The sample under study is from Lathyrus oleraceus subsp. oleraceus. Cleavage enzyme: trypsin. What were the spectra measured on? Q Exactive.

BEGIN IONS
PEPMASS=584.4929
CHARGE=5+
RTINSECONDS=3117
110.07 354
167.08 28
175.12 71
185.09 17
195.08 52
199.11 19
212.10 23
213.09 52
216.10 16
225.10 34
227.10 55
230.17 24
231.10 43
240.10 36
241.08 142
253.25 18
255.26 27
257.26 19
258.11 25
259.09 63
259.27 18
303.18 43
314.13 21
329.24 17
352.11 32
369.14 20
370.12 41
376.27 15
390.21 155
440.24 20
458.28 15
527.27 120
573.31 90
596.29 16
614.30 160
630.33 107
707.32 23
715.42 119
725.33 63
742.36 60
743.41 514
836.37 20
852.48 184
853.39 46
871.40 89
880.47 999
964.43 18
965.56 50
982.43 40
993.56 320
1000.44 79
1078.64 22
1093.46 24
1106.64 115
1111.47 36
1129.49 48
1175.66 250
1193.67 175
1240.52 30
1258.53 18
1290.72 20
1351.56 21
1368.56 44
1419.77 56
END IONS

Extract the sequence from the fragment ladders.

The precursor at m/z 584.4929, charge 5+, has a neutral mass of 2917.428 Da.

Series: y; read from: C-terminus; start: water plus a proton (19.018):
y1 175.12: +156.10 = R
y2 303.18: +128.06 = Q
y3 390.21: +87.03 = S
y4 527.27: +137.06 = H
y5 614.30: +87.03 = S
y6 742.36: +128.06 = Q
y7 871.40: +129.04 = E
y8 1000.44: +129.04 = E
y9 1129.49: +129.05 = E
y10 1258.53: +129.04 = E
What is left from the last y ion to MH+: 1659.91 = a gap (residues unknown)

Series: b; read from: N-terminus; start: a proton (1.007):
b1 329.24: +328.23 = V with the terminal +229.16
b2 458.28: +129.04 = E
b3 573.31: +115.03 = D
b4 630.33: +57.02 = G
b5 743.41: +113.08 = L/I
b6 880.47: +137.06 = H
b7 993.56: +113.09 = L/I
b8 1106.64: +113.08 = L/I
b9 1193.67: +87.03 = S
b10 1290.72: +97.05 = P
b11 1419.77: +129.05 = E

Across the two ladders, b 1419.77 to the complement of y 1258.53: 241.14 = possibly L/I + Q (order not shown)

Reading, N- to C-terminus: [TMT6plex]-VEDGLHLLSPE[241.14 Da]EEEEQSHSQR (unresolved stretches are given as masses). Read L as L or I.

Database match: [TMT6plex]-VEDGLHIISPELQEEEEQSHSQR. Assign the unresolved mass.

241.14: LQ, 241.143 by calculation
Total: 2917.426 Da calculated, 2917.428 Da from the precursor.

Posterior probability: 0.99
Fragment assignments:
110.07: imm. H
167.08: internal-SP-H2O
175.12: y1
185.09: internal-SP
199.11: internal-PE-CO
216.10: internal-QS
225.10: internal-SH
227.10: internal-PE
230.17: tag ion
231.10: internal-EE-CO
240.10: internal-QE-H2O
241.08: internal-EE-H2O
258.11: internal-QE
259.09: internal-EE
303.18: y2
314.13: internal-SPE
329.24: b1
390.21: y3
458.28: b2
527.27: y4
573.31: b3
596.29: y5-H2O
614.30: y5
630.33: b4
715.42: a5
725.33: y6-NH3
742.36: y6
743.41: b5
852.48: a6
853.39: y7-H2O
871.40: y7
880.47: b6
965.56: a7
982.43: y8-H2O
993.56: b7
1000.44: y8
1078.64: a8
1106.64: b8
1111.47: y9-H2O
1129.49: y9
1175.66: b9-H2O
1193.67: b9
1240.52: y10-H2O
1258.53: y10
1290.72: b10
1368.56: y11-H2O
1419.77: b11